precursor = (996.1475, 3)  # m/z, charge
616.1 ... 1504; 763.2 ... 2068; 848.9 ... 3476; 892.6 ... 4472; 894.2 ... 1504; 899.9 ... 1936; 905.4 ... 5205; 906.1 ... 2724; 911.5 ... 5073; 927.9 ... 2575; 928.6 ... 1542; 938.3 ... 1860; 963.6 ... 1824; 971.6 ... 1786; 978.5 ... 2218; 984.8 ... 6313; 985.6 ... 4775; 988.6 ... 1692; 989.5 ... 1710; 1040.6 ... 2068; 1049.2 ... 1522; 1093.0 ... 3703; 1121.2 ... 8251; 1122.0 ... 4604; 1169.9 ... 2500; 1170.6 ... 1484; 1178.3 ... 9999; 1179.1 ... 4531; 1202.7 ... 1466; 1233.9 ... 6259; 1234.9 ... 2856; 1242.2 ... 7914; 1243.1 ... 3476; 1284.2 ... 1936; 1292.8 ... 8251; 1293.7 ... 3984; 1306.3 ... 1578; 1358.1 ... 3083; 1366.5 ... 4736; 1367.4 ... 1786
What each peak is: 988.6 -> y10, 616.1 -> y12 2+ +NK, 763.2 -> y14 2+ +FF, 848.9 -> y16 2+ +GN[+0.9840], 892.6 -> y17 2+ +S, 927.9 -> y18 2+ +A, 984.8 -> y19 2+ +N, 1049.2 -> y20 2+ +Q, 1093.0 -> y21 2+ +S, 1121.2 -> y22 2+ +G, 1178.3 -> y23 2+ +N, 1242.2 -> y24 2+ +Q, 1292.8 -> y25 2+ +T, 1366.5 -> y26 2+ +F, 911.5 -> y26 3+, 1306.3 -> b25 2+
Interpretation: VGVFTQNGSQNASGN[+0.9840]FFNKPSTNVNASAK
Reliability: 40%
Close rivals: VGVFTQNGSQNASGNFFN[+0.9840]KPSTNVNASAK, 35%; VGVFTQNGSQNASGNFFNKPSTNVN[+0.9840]ASAK, 10%; VGVFTQNGSQNASGNFFNKPSTN[+0.9840]VNASAK, 10%
The site of the modification is ambiguous.
Measured neutral mass: 2985.421 Da

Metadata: Species listed for the study: Bathymodiolus thermophilus and Bathymodiolus azoricus. The sample: material: gill tissue. The protease here was trypsin. Fragments were measured at unit resolution, so match them within 0.5 m/z.